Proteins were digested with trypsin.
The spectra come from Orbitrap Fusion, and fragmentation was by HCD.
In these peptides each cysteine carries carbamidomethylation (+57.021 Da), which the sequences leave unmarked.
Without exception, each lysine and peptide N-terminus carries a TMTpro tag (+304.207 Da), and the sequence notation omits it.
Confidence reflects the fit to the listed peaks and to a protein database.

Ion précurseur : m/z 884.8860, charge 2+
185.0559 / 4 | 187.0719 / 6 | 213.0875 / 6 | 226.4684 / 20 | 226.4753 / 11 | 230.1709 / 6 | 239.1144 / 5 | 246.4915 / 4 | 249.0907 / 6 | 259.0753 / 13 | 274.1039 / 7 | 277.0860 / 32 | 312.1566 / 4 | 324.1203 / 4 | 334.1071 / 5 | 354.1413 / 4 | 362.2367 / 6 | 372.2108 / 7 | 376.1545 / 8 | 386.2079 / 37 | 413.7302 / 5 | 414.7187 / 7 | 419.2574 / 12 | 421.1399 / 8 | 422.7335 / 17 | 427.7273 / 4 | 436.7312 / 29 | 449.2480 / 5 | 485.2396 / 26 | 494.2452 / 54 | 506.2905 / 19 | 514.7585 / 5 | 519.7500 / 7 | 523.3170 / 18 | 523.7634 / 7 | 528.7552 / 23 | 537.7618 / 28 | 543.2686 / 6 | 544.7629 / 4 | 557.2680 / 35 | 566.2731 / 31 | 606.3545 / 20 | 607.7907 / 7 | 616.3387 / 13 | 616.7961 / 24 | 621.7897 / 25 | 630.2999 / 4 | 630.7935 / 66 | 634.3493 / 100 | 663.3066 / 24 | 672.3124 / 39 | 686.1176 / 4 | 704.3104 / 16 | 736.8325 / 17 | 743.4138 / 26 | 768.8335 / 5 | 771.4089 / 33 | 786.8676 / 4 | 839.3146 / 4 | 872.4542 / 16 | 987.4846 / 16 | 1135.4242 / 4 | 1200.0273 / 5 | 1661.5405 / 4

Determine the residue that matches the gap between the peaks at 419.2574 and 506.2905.
The gap amounts to 87.0331; the matching residue is serine (S) at residue mass 87.0320.

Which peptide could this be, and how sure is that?
GGSQHTDSGEM[+15.9949]EVD (99%)

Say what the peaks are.
y10 at 1135.4242, b1 at 362.2367, b2 at 419.2574, b3 at 506.2905, b4 at 634.3493, b5 at 771.4089, b6 at 872.4542, b7 at 987.4846, b7++ at 494.2452, b8++ at 537.7618, b9++ at 566.2731, b10++ at 630.7935, b11++ at 704.3104, b12++ at 768.8335, b4-H2O at 616.3387, b7-H2O++ at 485.2396, b8-H2O++ at 528.7552, b9-H2O++ at 557.2680, b10-H2O++ at 621.7897, a4 at 606.3545, a5 at 743.4138, int. GE at 187.0719, int. HT at 239.1144, int. EM[+15.9949]-CO at 249.0907, int. EM[+15.9949]-H2O at 259.0753, int. SGE at 274.1039, int. EM[+15.9949] at 277.0860, int. GEM[+15.9949] at 334.1071, int. HTD at 354.1413, int. M[+15.9949]EV at 376.1545, int. SGEM[+15.9949] at 421.1399

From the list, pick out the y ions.
y10.